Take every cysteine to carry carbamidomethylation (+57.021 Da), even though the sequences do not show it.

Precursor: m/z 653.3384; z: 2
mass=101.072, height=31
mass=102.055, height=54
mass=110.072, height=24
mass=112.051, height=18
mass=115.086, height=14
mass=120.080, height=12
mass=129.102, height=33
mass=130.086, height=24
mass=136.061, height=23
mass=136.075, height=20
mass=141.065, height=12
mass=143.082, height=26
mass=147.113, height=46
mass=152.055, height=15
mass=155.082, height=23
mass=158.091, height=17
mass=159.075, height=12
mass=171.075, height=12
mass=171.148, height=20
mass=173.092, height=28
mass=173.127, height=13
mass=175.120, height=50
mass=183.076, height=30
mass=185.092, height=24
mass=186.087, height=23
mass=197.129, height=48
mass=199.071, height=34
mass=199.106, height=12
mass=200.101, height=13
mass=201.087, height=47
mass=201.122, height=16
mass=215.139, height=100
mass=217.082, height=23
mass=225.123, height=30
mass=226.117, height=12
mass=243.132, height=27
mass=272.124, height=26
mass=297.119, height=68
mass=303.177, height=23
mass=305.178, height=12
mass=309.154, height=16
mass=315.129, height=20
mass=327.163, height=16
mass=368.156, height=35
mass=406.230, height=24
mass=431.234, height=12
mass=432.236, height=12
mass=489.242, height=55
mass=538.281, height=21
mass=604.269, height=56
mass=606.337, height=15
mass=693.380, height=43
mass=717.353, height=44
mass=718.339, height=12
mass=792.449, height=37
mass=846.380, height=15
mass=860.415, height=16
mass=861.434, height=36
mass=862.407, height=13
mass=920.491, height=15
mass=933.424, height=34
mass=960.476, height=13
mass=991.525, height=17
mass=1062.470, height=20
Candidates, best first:
* EANAQVSSLTSAK (prob. 0.99)
Modifications: none
Theoretical neutral mass: 1304.6572 Da
Precursor mass error: +3.9 ppm
Specificity: one end was not made by the enzyme
What each peak is: 101.072 = immonium Q; 102.055 = a1; 129.102 = y1-H2O; 130.086 = y1-NH3; 147.113 = y1; 173.092 = a2; 183.076 = b2-H2O; 201.087 = b2; 201.122 = y2-NH3; 297.119 = b3-H2O; 305.178 = y3; 315.129 = b3; 368.156 = b4-H2O; 406.230 = y4; 606.337 = y6; 693.380 = y7; 792.449 = y8; 920.491 = y9; 991.525 = y10

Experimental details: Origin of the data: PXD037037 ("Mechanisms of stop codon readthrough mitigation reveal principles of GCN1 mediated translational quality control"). Species in the dataset: Caenorhabditis elegans and Homo sapiens. Peptides were generated by digestion with trypsin. Precursors were fragmented using HCD; instrument: Q Exactive HF.